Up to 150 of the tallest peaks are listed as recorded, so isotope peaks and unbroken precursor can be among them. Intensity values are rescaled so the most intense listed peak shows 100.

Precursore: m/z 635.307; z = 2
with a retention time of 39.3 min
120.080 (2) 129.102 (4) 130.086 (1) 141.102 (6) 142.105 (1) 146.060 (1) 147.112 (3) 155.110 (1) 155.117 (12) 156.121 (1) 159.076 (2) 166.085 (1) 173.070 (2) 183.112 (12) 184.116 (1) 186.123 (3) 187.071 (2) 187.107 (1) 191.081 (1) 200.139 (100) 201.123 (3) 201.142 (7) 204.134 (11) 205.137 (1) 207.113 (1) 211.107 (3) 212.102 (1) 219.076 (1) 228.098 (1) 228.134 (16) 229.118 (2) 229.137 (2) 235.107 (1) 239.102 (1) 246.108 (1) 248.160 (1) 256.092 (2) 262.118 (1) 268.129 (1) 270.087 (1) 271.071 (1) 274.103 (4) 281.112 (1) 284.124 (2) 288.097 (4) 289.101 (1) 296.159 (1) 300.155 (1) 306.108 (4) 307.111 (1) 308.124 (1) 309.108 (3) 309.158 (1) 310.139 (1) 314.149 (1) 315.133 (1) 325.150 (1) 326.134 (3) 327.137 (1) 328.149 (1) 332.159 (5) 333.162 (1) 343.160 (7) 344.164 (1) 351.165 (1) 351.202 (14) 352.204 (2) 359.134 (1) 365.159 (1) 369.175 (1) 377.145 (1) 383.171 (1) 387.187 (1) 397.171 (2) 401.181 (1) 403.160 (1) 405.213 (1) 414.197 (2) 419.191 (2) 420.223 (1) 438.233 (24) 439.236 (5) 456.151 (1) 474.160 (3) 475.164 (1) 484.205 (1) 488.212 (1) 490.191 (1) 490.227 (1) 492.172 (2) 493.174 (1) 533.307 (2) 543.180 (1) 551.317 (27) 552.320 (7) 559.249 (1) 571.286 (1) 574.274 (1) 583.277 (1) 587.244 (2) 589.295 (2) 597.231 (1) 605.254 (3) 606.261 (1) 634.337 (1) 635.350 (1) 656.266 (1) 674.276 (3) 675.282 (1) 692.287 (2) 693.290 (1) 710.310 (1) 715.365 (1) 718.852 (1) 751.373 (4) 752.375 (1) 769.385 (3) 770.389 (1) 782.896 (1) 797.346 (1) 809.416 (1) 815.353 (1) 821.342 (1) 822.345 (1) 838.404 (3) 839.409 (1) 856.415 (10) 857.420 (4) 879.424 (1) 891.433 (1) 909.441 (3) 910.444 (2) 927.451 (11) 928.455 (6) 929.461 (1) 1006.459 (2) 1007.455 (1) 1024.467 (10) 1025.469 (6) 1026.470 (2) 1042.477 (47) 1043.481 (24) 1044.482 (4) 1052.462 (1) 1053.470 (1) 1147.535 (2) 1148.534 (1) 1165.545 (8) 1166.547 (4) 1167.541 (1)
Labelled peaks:
120.080  F immonium
129.102  y1-H2O
130.086  y1-NH3
147.112  y1
159.076  int AS
183.112  int LS-H2O
184.116  int LS-H2O 13C
186.123  y2-H2O
187.071  int DA
187.107  y2-NH3
200.139  a2
201.123  int LS
201.142  a2 13C
204.134  y2
205.137  y2 13C
207.113  int SF-CO
211.107  b2-NH3
228.134  b2
229.118  int ID
229.137  b2 13C
235.107  int SF
256.092  int DAS-H2O
274.103  int DAS
288.097  int SW[+31.9898]-H2O
289.101  int SW[+31.9898]-H2O 13C
300.155  int IDA
306.108  int SW[+31.9898]
307.111  int SW[+31.9898] 13C
325.150  b3-H2O
326.134  b3-NH3
327.137  b3-NH3 13C
332.159  int W[+31.9898]L
333.162  int W[+31.9898]L 13C
343.160  b3
344.164  b3 13C
351.202  y3
352.204  y3 13C
359.134  int ASW[+31.9898]-H2O
377.145  int ASW[+31.9898]
387.187  int IDAS
397.171  b4-NH3
401.181  int SW[+31.9898]L-H2O
405.213  int LSFG
414.197  b4
419.191  int SW[+31.9898]L
420.223  y4-H2O
438.233  y4
439.236  y4 13C
484.205  b5-NH3
490.227  int ASW[+31.9898]L
492.172  int DASW[+31.9898]
493.174  int DASW[+31.9898] 13C
533.307  y5-H2O
551.317  y5
552.320  y5 13C
751.373  y6-H2O
752.375  y6-H2O 13C
769.385  y6
770.389  y6 13C
815.353  b7-NH3
838.404  y7-H2O
839.409  y7-H2O 13C
856.415  y7
857.420  y7 13C
909.441  y8-H2O
910.444  y8-H2O 13C
927.451  y8
928.455  y8 13C
929.461  y8 13C2
1024.467  y9-H2O
1025.469  y9-H2O 13C
1026.470  y9-H2O 13C2
1042.477  y9
1043.481  y9 13C
1044.482  y9 13C2
Putative peptide: NIDASW[+31.9898]LSFGK
Conf.: 90%
PTMs: dioxidation on W6
Chemical formula: C57H84N14O19
Bonds covered: 9 of 10
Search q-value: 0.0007
Protein: SusC-like TonB-dependent receptor (Fjoh_0403, A5FMY7)
Protein's organism: Flavobacterium johnsoniae

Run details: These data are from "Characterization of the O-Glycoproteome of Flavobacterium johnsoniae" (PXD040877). The sample was obtained from Flavobacterium johnsoniae UW101. For digestion, trypsin was used. MS/MS acquired on Orbitrap Fusion Lumos.